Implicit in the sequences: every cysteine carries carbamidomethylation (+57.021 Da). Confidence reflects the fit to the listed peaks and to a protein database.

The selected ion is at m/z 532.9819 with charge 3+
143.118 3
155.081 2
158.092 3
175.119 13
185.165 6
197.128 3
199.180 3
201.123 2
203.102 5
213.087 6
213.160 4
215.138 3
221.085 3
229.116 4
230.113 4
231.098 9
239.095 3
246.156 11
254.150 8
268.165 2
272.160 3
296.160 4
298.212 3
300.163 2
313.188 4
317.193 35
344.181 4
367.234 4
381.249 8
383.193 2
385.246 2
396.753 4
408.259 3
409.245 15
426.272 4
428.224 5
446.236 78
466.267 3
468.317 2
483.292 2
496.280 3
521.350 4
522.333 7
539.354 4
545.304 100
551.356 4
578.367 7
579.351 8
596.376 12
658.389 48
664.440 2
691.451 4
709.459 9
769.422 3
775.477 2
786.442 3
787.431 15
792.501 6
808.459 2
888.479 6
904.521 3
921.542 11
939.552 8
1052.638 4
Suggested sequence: QALLLGLTQ[+0.9840]LVEAAR (confidence 99%)
Theoretical neutral mass: 1595.9247 Da
Matched intensity: 87%
Backbone bonds with an ion: 12 of 14
Protein match: Soluble scavenger receptor cysteine-rich domain-containing protein SSC5D (SSC5D, A1L4H1)
Location: 1519-1533
Protein's organism: Homo sapiens
Observed mass: 1595.924 Da
Order taken from the database: Q1-L3
Ions assigned:
143.118 3 unknown
155.081 2 unknown
158.092 3 y1-NH3
175.119 13 y1
185.165 6 internal-LV-CO
197.128 3 internal-LT-H2O
199.180 3 unknown
201.123 2 unknown
203.102 5 internal-TQ[+0.9840]-CO
213.087 6 internal-TQ[+0.9840]-H2O
213.160 4 internal-LV
215.138 3 internal-LT
221.085 3 unknown
229.116 4 unknown
230.113 4 unknown
231.098 9 internal-TQ[+0.9840]
239.095 3 unknown
246.156 11 y2
254.150 8 internal-GLT-H2O
268.165 2 unknown
272.160 3 internal-GLT
296.160 4 b3-NH3
298.212 3 internal-ALL
300.163 2 y3-NH3
313.188 4 b3
317.193 35 y3
344.181 4 internal-LTQ[+0.9840]
367.234 4 unknown
381.249 8 unknown
383.193 2 unknown
385.246 2 internal-LGLT
396.753 4 unknown
408.259 3 b4-H2O
409.245 15 b4-NH3
426.272 4 b4
428.224 5 y4-H2O
446.236 78 y4
466.267 3 unknown
468.317 2 unknown
483.292 2 unknown
496.280 3 unknown
521.350 4 b5-H2O
522.333 7 b5-NH3
539.354 4 b5
545.304 100 y5
551.356 4 unknown
578.367 7 b6-H2O
579.351 8 b6-NH3
596.376 12 b6
658.389 48 y6
664.440 2 unknown
691.451 4 b7-H2O
709.459 9 b7
769.422 3 y7-H2O
775.477 2 unknown
786.442 3 unknown
787.431 15 y7
792.501 6 b8-H2O
808.459 2 unknown
888.479 6 y8
904.521 3 unknown
921.542 11 b9-H2O
939.552 8 b9
1052.638 4 b10

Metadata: Taxon: Homo sapiens. For digestion, trypsin was used. Tandem mass spectra were obtained by HCD.